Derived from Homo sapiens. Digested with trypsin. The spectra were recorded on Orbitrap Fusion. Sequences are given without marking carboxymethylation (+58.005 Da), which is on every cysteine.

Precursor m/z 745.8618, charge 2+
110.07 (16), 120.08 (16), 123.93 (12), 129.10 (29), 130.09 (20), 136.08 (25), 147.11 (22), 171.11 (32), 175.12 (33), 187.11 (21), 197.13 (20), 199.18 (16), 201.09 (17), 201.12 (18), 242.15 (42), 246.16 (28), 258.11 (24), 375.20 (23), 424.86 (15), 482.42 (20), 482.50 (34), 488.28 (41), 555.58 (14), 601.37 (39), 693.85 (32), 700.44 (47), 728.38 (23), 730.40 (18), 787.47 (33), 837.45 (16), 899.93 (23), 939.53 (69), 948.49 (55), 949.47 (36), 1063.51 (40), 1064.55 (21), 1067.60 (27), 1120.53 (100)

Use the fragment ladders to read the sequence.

Given a precursor m/z of 745.8618 and a charge of 2+, the neutral mass equals 1489.709 Da.

The y-ion series, read from the C-terminus, with a start of 19.018 (water plus a proton):
y1 175.12: +156.10 = R
y2 246.16: +71.04 = A
y3 375.20: +129.04 = E
y4 488.28: +113.08 = L/I
y5 601.37: +113.09 = L/I
y6 700.44: +99.07 = V
y7 787.47: +87.03 = S
y8 948.49: +161.02 = C(+58.01)
y9 1063.51: +115.02 = D
y10 1120.53: +57.02 = G
Last y -> MH+ (whole peptide): 370.19 = a gap, not read here

b ions: N-terminus first, starting mass one proton (1.007):
b2 171.11: +170.10 = a gap consistent with A + V, or G + L/I
b3 242.15: +71.04 = A

Joining the ladders at b 242.15 and y 1120.53: 129.04 = E

So far the sequence reads [170.10 Da]AEGDCSVLLEAR, with masses in place of the unread parts. Read L as L or I.

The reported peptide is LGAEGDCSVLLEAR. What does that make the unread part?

- LG: calculated 170.106, observed 170.10
Peptide mass: 1489.708 Da (calculated).

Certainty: 0.99
Ions assigned: 171.11 b2+; 175.12 y1+; 187.11 int. SV; 201.09 int. AE; 242.15 b3+; 246.16 y2+; 258.11 int. GAE; 375.20 y3+; 488.28 y4+; 601.37 y5+; 700.44 y6+; 787.47 y7+; 948.49 y8+; 1063.51 y9+; 1120.53 y10+